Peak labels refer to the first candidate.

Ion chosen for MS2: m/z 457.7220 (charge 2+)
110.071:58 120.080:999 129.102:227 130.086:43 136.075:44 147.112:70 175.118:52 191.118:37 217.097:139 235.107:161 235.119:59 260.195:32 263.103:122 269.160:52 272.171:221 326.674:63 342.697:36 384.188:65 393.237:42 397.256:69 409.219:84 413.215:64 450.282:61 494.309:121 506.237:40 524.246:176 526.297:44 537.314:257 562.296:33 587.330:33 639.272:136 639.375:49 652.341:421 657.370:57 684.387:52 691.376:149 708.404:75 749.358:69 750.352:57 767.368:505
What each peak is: 147.112 = y1 +K; 450.282 = y3 +FR; 537.314 = y4 +S; 269.160 = y4(2+); 652.341 = y5 +D; 326.674 = y5(2+); 767.368 = y6 +D; 384.188 = y6(2+); 263.103 = b2 +FD; 129.102 = y1-H2O; 130.086 = y1-NH3; 749.358 = y6-H2O; 235.107 = a2; 506.237 = internal DSFR; 120.080 = immonium F
Putative peptide: FDDSFRK
Estimated confidence: very strong
Modifications: none
Elemental formula: C41H59N11O13
Matched intensity: 62%
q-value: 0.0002
From protein: YD repeat protein (Fjoh_0606, A5FMC0)
Location: 1531-1537

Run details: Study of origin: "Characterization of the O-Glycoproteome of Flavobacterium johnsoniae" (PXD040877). Organism(s): Flavobacterium johnsoniae UW101. Sample details: strain: UW101; extract: SDS-PAGE gel bands, trypsin digest. The peptides result from digestion with trypsin. MS used: Orbitrap Fusion Lumos.